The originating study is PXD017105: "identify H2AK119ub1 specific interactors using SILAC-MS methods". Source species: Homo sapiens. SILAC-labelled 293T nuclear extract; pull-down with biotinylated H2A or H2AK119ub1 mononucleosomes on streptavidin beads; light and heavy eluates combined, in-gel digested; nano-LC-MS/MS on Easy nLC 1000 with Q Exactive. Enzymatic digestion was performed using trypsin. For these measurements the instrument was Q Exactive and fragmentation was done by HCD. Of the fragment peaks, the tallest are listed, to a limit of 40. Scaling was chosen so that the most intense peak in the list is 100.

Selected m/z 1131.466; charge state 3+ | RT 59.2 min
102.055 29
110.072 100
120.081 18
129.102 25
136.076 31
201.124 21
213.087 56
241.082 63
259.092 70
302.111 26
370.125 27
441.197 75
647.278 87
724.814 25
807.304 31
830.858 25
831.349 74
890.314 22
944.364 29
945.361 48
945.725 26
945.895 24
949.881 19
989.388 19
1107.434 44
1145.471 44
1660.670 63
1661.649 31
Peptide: DWFHGSC(+57.02)VGVEEEEAPDIDIYHC(+57.02)PNC(+57.02)EK
Certainty: high
Formula: C145H206N38O51S3; Cleavages seen: 11 of 27; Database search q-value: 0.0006; From protein: Lysine-specific demethylase PHF2 (PHF2, O75151); Taxon: Homo sapiens; Precursor neutral mass: 3391.376 Da
Ion assignments: 102.06 (immonium E), 110.07 (immonium H), 120.08 (immonium F), 129.10 (y1-H2O), 136.08 (immonium Y), 213.09 (internal PD), 241.08 (internal EE-H2O), 259.09 (internal EE), 302.11 (b2), 441.20 (internal PDID), 647.28 (y5), 724.81 (y11^2+), 807.30 (y6), 830.86 (y13^2+), 890.31 (b7), 944.36 (y7), 989.39 (b8), 1107.43 (y8), 1145.47 (b10), 1660.67 (y13), 1661.65 (b14)